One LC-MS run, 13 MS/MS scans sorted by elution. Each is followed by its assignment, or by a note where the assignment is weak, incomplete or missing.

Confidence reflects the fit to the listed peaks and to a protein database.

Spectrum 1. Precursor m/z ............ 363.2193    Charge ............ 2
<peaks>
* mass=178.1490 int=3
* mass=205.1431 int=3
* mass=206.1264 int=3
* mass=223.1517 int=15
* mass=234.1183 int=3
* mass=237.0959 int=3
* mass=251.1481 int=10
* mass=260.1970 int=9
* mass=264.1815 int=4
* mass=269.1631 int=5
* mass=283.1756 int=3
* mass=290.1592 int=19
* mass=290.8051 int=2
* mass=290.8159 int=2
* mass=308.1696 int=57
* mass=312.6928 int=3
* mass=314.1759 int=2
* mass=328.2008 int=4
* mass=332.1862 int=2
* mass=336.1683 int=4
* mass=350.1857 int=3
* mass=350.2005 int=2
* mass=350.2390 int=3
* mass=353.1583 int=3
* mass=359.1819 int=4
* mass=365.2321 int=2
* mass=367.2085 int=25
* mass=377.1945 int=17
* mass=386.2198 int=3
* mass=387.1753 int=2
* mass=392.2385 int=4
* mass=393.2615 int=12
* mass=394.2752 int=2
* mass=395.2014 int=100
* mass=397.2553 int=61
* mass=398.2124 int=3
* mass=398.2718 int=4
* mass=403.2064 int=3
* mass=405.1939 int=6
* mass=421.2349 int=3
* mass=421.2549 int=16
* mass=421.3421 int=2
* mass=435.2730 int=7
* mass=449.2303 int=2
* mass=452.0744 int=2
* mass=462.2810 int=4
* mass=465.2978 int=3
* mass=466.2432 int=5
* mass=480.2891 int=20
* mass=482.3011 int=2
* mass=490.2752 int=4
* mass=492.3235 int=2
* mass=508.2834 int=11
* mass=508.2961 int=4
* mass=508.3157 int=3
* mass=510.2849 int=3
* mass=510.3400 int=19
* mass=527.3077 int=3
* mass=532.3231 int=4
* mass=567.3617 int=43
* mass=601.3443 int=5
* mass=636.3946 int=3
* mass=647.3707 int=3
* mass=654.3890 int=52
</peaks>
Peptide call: ASGLHIK (near certain)
Peaks accounted for: 260.1970 -> y2 | 308.1696 -> int GLH | 395.2014 -> int SGLH | 397.2553 -> y3 | 421.2549 -> int GLHI | 466.2432 -> b5 | 510.3400 -> y4 | 567.3617 -> y5 | 654.3890 -> y6

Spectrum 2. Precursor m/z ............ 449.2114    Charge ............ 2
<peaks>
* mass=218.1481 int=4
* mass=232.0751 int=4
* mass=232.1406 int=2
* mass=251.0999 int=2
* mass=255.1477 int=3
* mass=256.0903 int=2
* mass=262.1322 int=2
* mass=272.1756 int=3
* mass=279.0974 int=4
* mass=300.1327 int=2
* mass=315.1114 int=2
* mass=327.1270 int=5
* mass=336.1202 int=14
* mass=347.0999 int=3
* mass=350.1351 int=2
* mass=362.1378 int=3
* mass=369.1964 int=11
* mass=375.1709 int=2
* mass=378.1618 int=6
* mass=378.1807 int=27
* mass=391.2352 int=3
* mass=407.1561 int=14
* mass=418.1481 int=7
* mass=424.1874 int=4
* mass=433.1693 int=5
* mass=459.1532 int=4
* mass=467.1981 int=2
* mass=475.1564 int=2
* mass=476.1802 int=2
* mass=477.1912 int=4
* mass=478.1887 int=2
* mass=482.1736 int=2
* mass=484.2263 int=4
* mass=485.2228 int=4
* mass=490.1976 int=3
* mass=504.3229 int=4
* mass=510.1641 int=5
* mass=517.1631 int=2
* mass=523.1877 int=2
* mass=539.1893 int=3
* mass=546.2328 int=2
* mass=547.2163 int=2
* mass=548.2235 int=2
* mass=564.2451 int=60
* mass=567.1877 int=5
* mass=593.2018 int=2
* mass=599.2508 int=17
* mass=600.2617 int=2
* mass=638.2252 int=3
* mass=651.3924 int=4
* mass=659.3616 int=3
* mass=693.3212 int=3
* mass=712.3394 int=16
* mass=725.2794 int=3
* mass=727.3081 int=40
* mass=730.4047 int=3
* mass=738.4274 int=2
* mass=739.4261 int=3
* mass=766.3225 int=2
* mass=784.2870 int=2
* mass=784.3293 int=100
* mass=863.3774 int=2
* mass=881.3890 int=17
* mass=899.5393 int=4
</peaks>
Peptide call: LGYDAC(+57.02)AK (near certain)
Peaks accounted for: 218.1481 -> y2 | 232.0751 -> int AC(+57.02) | 279.0974 -> int YD | 336.1202 -> int GYD | 347.0999 -> int DAC(+57.02) | 350.1351 -> int YDA | 378.1807 -> y3 | 407.1561 -> int GYDA | 510.1641 -> int YDAC(+57.02) | 546.2328 -> y5-H2O | 547.2163 -> y5-NH3 | 564.2451 -> y5 | 727.3081 -> y6 | 766.3225 -> y7-H2O | 784.3293 -> y7
Looks chimeric with: WLDDHGR/2 at m/z 449.71, with 232.1406 -> y2 | 369.1964 -> y3 | 484.2263 -> y4 | 599.2508 -> y5 | 712.3394 -> y6

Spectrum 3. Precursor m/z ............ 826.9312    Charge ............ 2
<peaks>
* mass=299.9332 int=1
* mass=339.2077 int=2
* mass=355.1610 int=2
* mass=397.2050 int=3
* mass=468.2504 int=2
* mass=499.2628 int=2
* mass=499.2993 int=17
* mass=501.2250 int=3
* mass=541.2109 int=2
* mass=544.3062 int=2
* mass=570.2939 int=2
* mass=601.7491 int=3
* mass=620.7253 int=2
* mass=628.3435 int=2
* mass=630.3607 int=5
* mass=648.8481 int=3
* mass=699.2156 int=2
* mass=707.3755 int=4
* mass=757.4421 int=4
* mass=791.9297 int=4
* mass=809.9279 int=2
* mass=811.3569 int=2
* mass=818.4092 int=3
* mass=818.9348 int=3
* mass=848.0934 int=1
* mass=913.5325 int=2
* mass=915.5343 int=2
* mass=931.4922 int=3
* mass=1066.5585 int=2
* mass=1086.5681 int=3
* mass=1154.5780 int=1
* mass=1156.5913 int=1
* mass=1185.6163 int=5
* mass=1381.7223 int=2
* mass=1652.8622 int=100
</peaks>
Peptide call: APAVETGDGVKEPLNR (very likely)
Peaks accounted for: 339.2077 -> b4 | 468.2504 -> b5 | 499.2993 -> y4 | 628.3435 -> y5 | 648.8481 -> y12-H2O++ | 707.3755 -> y13++ | 818.4092 -> parent-NH3++ | 1066.5585 -> y10-H2O | 1154.5780 -> b12 | 1185.6163 -> y11 | 1652.8622 -> parent

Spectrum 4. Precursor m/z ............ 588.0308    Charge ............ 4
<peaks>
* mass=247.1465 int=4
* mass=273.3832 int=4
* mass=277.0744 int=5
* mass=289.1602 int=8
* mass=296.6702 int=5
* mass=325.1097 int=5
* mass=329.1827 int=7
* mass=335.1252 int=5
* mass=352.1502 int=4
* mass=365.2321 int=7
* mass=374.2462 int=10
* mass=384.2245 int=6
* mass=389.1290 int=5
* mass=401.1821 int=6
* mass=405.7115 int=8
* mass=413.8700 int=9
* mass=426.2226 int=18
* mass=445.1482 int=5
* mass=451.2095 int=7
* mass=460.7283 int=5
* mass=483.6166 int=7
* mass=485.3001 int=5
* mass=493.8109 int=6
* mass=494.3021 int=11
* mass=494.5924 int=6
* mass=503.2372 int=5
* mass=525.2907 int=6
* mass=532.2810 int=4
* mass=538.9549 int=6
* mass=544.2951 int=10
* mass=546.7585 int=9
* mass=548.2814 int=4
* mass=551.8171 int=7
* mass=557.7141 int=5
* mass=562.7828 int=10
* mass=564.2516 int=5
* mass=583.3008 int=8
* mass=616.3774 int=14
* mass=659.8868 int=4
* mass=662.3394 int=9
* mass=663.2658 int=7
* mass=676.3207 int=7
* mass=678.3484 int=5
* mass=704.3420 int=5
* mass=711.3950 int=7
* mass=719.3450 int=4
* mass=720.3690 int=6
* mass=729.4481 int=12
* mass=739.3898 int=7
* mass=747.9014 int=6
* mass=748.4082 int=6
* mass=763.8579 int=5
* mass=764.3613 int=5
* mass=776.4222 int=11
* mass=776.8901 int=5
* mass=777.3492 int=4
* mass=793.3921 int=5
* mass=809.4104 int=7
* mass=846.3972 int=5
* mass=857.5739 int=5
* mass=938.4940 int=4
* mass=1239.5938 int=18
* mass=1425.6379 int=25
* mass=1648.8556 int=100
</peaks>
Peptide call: FEKPASYTGEDSVEFHVHGGR (very likely)
Peaks accounted for: 289.1602 -> y3 | 352.1502 -> int SYT | 384.2245 -> int KPAS | 389.1290 -> int GEDS | 413.8700 -> y11+++ | 426.2226 -> y4 | 460.7283 -> y8-H2O++ | 525.2907 -> y5 | 546.7585 -> b10-H2O++ | 562.7828 -> y10++ | 662.3394 -> y6 | 763.8579 -> y14++ | 764.3613 -> y14++ isotope | 809.4104 -> y7 | 1239.5938 -> y11 | 1425.6379 -> y13

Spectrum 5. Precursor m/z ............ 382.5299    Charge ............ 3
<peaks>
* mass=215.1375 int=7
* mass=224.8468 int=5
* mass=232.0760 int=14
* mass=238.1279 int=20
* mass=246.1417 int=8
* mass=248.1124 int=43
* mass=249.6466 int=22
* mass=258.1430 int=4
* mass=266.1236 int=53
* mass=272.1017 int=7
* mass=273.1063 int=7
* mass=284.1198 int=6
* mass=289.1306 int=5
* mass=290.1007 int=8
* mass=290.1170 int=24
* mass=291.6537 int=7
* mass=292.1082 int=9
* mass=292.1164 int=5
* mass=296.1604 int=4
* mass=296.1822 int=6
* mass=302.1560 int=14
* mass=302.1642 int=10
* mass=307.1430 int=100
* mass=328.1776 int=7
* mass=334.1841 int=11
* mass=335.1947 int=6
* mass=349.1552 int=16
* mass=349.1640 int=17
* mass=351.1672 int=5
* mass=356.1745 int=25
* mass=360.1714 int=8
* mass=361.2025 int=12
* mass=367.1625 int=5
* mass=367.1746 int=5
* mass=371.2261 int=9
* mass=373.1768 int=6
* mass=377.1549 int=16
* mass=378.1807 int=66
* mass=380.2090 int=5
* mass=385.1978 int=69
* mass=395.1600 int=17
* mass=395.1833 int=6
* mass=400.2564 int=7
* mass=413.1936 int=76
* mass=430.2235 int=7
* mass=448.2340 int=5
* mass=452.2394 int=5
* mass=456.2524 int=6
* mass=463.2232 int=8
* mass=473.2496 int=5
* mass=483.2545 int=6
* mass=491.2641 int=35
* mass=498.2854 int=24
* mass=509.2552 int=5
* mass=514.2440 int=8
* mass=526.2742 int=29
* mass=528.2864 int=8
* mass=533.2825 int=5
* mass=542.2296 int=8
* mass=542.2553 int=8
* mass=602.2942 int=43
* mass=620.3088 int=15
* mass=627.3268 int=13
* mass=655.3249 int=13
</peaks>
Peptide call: GAHFIELAC(+57.02)K (near certain)
Peaks accounted for: 232.0760 -> int AC(+57.02) | 238.1279 -> a3 | 248.1124 -> b3-H2O | 266.1236 -> b3 | 289.1306 -> y2-H2O | 290.1170 -> y2-NH3 | 307.1430 -> y2 | 360.1714 -> y3-H2O | 378.1807 -> y3 | 385.1978 -> a4 | 395.1833 -> b4-H2O | 413.1936 -> b4 | 491.2641 -> y4 | 498.2854 -> a5 | 509.2552 -> y8++ | 526.2742 -> b5 | 602.2942 -> y5-H2O | 620.3088 -> y5 | 627.3268 -> a6 | 655.3249 -> b6

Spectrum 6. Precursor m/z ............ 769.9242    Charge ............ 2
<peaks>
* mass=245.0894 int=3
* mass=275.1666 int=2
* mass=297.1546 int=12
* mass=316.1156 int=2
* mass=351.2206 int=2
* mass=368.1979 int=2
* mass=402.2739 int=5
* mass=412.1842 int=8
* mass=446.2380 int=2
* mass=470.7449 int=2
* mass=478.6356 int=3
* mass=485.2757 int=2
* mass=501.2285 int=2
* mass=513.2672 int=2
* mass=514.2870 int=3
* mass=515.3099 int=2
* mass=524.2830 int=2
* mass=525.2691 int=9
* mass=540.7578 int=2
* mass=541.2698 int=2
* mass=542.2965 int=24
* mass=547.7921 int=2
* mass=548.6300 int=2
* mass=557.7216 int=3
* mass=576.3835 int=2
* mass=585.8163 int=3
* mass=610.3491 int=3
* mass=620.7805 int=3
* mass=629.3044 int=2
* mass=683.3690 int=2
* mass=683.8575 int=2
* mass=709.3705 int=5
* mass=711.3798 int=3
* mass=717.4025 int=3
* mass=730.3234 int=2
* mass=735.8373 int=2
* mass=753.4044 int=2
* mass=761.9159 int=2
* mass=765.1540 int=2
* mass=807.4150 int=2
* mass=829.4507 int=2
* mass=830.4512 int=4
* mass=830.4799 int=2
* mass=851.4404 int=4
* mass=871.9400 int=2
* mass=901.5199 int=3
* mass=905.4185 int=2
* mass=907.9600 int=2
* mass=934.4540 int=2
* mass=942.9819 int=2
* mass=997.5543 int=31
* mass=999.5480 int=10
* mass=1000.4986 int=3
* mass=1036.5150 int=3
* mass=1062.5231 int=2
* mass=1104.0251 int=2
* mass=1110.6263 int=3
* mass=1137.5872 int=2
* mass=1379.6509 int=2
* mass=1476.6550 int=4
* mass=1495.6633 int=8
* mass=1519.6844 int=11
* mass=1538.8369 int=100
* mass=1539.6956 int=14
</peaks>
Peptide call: GKENLPAGPC(+57.02)IIAAK (very likely)
Peaks accounted for: 297.1546 -> b3-H2O | 402.2739 -> y4 | 412.1842 -> b4-NH3 | 485.2757 -> int KENL | 524.2830 -> b5-H2O | 525.2691 -> b5-NH3 | 542.2965 -> b5 | 829.4507 -> y8 | 997.5543 -> y10 | 1110.6263 -> y11 | 1137.5872 -> b11 | 1538.8369 -> parent

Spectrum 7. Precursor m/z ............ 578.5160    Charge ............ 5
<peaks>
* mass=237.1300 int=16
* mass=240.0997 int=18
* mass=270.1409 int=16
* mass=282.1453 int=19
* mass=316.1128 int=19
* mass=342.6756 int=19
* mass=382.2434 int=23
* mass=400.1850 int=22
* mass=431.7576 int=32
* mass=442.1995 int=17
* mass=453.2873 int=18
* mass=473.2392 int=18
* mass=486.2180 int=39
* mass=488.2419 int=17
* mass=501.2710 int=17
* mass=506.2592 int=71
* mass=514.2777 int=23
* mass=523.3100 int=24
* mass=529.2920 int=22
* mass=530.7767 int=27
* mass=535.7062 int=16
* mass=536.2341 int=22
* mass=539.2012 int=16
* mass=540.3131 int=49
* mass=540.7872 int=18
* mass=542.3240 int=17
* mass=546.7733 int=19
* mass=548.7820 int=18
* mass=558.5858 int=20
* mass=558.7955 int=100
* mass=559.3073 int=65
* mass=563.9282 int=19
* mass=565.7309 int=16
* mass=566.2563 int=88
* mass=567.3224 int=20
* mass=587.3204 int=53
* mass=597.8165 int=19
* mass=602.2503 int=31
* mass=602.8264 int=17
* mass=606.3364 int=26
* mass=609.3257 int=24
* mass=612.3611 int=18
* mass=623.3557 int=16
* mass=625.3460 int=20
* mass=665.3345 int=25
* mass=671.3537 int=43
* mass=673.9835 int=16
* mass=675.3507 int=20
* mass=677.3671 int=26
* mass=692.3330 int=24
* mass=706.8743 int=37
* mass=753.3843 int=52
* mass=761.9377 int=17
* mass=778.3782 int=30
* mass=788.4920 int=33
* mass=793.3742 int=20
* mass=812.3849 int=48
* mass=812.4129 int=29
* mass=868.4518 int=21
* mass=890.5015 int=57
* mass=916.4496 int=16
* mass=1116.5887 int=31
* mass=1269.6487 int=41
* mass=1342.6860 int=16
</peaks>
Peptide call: AKTPAAAPTATDPVAIAGPAPETIAVHGHR (toss-up)
Peaks accounted for: 486.2180 -> int PTATD | 501.2710 -> y9-H2O++ | 506.2592 -> y4 | 540.3131 -> b6 | 548.7820 -> b12++ | 558.7955 -> y10++ | 609.3257 -> int PAPETI | 671.3537 -> y13++ | 706.8743 -> y14++ | 890.5015 -> y8 | 1116.5887 -> y10

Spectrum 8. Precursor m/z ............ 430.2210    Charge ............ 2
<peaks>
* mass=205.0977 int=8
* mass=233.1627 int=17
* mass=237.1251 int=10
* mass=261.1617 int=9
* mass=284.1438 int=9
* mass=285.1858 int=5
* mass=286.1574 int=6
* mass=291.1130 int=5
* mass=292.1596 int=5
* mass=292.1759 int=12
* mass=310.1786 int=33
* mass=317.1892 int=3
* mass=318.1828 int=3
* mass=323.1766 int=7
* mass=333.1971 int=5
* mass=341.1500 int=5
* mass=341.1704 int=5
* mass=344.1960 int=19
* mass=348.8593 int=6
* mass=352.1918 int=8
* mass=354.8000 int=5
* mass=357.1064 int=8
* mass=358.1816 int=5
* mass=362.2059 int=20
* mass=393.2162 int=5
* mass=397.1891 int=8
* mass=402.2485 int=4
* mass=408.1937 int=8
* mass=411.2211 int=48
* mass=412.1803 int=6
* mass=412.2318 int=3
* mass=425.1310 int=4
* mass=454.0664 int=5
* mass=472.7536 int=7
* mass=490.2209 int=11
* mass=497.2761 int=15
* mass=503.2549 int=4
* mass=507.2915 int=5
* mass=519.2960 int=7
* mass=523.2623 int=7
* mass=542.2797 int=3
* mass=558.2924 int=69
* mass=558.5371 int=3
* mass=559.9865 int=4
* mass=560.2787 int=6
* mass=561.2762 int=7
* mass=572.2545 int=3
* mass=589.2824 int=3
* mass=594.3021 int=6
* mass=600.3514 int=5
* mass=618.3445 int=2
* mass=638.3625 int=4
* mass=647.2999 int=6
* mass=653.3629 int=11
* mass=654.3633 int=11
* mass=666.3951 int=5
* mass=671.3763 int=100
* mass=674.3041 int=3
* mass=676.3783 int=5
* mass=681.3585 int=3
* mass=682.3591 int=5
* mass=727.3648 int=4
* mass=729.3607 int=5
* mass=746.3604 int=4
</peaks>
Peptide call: GMLFTYK (near certain)
Peaks accounted for: 233.1627 -> int LF-CO | 261.1617 -> int LF | 284.1438 -> b3-H2O | 310.1786 -> y2 | 344.1960 -> int LFT-H2O | 362.2059 -> int LFT | 393.2162 -> y3-H2O | 411.2211 -> y3 | 558.2924 -> y4 | 653.3629 -> y5-H2O | 671.3763 -> y5

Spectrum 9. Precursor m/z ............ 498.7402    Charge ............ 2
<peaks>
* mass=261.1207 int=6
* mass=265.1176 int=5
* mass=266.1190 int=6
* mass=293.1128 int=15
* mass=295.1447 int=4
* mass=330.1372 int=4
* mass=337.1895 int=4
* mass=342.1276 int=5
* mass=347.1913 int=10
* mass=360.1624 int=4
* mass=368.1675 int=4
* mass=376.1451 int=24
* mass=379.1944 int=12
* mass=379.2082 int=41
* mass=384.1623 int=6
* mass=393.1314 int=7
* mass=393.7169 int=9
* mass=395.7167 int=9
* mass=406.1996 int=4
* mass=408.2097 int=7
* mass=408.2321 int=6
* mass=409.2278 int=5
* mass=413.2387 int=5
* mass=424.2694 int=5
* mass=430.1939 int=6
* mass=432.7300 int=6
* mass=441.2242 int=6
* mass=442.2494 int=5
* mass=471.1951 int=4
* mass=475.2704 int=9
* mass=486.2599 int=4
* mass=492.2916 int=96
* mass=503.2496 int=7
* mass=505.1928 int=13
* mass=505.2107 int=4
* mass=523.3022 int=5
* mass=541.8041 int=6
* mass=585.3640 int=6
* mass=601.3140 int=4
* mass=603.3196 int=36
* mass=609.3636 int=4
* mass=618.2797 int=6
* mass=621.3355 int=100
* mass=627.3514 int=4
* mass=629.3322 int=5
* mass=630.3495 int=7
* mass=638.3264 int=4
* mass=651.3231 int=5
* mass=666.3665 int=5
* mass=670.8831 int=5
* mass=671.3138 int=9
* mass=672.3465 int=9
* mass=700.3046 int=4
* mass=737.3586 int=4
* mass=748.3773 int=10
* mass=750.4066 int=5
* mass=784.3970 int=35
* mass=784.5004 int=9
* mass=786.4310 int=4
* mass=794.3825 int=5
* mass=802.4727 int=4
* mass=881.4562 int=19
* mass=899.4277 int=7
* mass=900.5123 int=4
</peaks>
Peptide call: DPYELFGR (near certain)
Peaks accounted for: 261.1207 -> int PY | 265.1176 -> int YE-CO | 293.1128 -> int YE | 376.1451 -> b3 | 379.2082 -> y3 | 406.1996 -> int YEL | 441.2242 -> y7++ | 475.2704 -> y4-NH3 | 492.2916 -> y4 | 503.2496 -> int PYEL | 505.1928 -> b4 | 603.3196 -> y5-H2O | 618.2797 -> b5 | 621.3355 -> y5 | 784.3970 -> y6 | 881.4562 -> y7

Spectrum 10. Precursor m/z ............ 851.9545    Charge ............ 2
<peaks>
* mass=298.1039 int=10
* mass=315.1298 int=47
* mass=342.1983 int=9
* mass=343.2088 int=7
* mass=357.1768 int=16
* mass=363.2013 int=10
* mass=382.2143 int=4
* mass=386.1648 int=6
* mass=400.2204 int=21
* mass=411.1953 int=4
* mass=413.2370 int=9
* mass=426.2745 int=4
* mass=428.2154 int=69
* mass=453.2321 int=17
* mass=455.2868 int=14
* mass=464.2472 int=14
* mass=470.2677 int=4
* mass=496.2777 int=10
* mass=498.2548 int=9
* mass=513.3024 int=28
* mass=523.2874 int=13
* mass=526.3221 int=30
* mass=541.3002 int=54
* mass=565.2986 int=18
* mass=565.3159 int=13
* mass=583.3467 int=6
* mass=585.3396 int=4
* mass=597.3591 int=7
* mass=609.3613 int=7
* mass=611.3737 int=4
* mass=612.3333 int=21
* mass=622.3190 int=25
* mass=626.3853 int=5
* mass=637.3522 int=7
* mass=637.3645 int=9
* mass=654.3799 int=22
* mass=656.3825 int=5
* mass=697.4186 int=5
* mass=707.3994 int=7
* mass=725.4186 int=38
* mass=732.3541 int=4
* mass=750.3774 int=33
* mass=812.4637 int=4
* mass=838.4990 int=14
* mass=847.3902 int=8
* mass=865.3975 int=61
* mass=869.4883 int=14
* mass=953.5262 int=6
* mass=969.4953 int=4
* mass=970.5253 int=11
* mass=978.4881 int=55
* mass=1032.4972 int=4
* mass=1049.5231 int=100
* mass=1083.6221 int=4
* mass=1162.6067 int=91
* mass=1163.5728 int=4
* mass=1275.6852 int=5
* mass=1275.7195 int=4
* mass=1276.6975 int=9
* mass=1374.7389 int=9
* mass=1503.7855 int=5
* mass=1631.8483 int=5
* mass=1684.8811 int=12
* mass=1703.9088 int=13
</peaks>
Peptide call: AQDLILALDQGTTSTR (near certain)
Peaks accounted for: 298.1039 -> b3-NH3 | 315.1298 -> b3 | 357.1768 -> int QDL | 363.2013 -> y3 | 411.1953 -> b4-NH3 | 413.2370 -> int LALD | 428.2154 -> b4 | 455.2868 -> int DLIL | 464.2472 -> y4 | 513.3024 -> a5 | 523.2874 -> b5-H2O | 541.3002 -> b5 | 565.2986 -> y5 | 622.3190 -> y6 | 626.3853 -> a6 | 637.3522 -> b6-NH3 | 654.3799 -> b6 | 707.3994 -> b7-H2O | 725.4186 -> b7 | 732.3541 -> y7-H2O | 750.3774 -> y7 | 838.4990 -> b8 | 847.3902 -> y8-H2O | 865.3975 -> y8 | 953.5262 -> b9 | 978.4881 -> y9 | 1032.4972 -> y10-NH3 | 1049.5231 -> y10 | 1162.6067 -> y11 | 1275.6852 -> y12 | 1503.7855 -> y14 | 1631.8483 -> y15
Looks chimeric with: ASAVAGYLTGPGGVLVDR/2 at m/z 851.96, with 400.2204 -> b5 | 812.4637 -> y8 | 869.4883 -> y9 | 970.5253 -> y10 | 1083.6221 -> y11 | 1374.7389 -> y14

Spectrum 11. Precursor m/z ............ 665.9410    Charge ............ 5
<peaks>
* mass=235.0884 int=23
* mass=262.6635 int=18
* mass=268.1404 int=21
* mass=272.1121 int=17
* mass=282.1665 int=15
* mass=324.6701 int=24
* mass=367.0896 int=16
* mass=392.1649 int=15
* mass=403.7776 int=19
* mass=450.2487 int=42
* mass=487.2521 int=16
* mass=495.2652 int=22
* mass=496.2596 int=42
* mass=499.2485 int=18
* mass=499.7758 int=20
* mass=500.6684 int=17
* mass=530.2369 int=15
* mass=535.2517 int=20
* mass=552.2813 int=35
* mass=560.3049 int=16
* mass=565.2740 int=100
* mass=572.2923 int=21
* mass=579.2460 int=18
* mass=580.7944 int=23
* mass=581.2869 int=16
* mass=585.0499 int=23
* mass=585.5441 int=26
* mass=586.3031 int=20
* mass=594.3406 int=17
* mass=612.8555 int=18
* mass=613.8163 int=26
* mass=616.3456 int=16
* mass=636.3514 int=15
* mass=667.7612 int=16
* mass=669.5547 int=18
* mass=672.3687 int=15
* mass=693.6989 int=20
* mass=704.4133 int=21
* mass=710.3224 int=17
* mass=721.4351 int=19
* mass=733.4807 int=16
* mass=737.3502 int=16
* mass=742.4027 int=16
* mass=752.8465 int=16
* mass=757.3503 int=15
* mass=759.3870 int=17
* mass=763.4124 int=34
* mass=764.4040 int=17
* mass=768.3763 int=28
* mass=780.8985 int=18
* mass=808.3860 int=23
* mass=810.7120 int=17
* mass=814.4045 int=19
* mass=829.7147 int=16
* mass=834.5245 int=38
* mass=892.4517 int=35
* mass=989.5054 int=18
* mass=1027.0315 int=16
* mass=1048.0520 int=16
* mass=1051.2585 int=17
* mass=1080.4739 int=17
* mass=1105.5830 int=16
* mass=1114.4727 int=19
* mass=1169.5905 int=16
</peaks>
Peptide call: KQLTHLLIYNNGEHPHQAQNPEVVDFAGR (very likely)
Peaks accounted for: 450.2487 -> y4 | 495.2652 -> y9++ | 552.2813 -> y10++ | 565.2740 -> y5 | 612.8555 -> b10++ | 704.4133 -> b6-NH3 | 721.4351 -> b6 | 763.4124 -> y7 | 834.5245 -> b7 | 892.4517 -> y8 | 989.5054 -> y9 | 1048.0520 -> b18++

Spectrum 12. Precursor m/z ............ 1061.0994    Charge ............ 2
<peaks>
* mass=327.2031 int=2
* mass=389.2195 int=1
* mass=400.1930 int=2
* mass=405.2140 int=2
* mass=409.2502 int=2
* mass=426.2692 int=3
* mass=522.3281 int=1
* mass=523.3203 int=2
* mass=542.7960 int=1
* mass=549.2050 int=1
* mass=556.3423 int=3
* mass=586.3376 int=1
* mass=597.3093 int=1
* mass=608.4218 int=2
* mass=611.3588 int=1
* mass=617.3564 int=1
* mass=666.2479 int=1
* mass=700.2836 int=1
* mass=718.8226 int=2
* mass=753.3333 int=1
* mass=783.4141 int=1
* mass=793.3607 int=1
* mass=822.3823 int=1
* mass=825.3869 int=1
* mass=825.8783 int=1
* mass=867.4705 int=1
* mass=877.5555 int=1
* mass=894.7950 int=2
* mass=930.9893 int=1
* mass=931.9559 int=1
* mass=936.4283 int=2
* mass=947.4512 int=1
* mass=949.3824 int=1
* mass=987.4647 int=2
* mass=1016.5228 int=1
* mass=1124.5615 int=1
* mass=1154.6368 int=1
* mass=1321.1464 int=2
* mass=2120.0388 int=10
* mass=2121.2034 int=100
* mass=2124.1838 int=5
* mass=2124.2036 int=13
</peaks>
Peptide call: LNVVLITVDPERDTPAQLK (very likely)
Peaks accounted for: 327.2031 -> b3 | 426.2692 -> b4 | 522.3281 -> b5-NH3 | 556.3423 -> y5 | 783.4141 -> y14-NH3++ | 867.4705 -> b16++

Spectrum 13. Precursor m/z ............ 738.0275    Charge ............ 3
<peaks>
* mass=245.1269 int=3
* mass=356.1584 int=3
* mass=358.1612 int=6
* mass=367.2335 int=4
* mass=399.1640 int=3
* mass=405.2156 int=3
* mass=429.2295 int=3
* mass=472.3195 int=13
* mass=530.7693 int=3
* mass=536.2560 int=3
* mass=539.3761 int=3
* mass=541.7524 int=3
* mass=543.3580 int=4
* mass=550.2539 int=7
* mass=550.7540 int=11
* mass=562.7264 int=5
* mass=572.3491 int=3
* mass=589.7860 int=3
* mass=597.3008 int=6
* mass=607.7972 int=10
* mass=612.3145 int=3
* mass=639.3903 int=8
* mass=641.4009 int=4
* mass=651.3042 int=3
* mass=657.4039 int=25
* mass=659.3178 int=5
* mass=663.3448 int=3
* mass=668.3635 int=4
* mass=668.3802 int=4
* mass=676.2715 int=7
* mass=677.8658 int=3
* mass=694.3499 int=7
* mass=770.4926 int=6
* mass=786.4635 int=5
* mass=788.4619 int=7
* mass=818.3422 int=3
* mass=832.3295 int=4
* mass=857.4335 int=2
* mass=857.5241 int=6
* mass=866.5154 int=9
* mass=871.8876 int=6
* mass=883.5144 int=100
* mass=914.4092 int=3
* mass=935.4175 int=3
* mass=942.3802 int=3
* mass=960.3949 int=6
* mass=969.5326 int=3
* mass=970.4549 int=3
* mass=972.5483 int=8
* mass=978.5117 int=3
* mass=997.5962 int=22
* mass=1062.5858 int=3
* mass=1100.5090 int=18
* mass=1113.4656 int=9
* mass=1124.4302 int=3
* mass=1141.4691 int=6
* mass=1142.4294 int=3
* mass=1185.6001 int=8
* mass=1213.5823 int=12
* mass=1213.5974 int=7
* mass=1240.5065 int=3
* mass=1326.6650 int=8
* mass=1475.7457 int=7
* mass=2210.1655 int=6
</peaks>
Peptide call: EFFDHSSQYVDSLNAIIAR (very likely)
Peaks accounted for: 472.3195 -> y4 | 543.3580 -> y5 | 562.7264 -> b9-NH3++ | 657.4039 -> y6 | 676.2715 -> b5 | 770.4926 -> y7 | 832.3295 -> b7-H2O | 857.5241 -> y8 | 960.3949 -> b8-H2O | 972.5483 -> y9 | 1113.4656 -> a9 | 1124.4302 -> b9-NH3 | 1141.4691 -> b9 | 1240.5065 -> b10
Looks chimeric with: GGASTERPVDELLPFTLIHR/3 at m/z 736.73, with 639.3903 -> y5 | 786.4635 -> y6 | 883.5144 -> y7 | 970.4549 -> b10

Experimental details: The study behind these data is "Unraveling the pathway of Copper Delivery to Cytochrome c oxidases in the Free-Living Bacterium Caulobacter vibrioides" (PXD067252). Sample origin: Caulobacter vibrioides NA1000. Sample details: strain: NA1000; material: whole cells. The peptides result from digestion with trypsin. Recorded on timsTOF Pro.